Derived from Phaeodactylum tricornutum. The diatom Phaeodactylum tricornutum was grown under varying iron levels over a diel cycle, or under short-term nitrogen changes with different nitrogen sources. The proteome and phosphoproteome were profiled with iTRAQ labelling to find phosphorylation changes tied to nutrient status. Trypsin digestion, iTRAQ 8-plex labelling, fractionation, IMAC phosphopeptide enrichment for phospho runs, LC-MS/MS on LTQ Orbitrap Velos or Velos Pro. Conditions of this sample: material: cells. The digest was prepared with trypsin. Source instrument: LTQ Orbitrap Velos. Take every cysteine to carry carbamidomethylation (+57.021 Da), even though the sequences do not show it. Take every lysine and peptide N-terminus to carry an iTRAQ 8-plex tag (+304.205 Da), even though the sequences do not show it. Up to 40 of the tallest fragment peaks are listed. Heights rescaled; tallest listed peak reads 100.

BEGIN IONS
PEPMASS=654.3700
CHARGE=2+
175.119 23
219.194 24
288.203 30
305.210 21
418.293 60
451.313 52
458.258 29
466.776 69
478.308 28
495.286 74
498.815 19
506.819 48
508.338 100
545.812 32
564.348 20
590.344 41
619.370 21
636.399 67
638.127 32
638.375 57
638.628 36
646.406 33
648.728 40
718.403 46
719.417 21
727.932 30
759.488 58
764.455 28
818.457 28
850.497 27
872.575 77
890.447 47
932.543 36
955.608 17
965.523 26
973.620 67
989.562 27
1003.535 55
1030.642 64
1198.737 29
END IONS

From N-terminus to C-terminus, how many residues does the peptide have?
Length: 8 residues.

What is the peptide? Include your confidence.
LGDFLPWR
ID confidence: 95%

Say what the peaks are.
y1 at 175.12, y5 at 718.40, y7 at 890.45, b1 at 418.29, b3 at 590.34, b5 at 850.50, whole tag at 305.21

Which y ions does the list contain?
y1, y5 and y7.

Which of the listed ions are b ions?
b1, b3 and b5.

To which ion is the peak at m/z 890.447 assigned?
Ion y7 is the peak at m/z 890.447: the last 7 residues (GDFLPWR), charge 1+.

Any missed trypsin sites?
Missed sites: 0.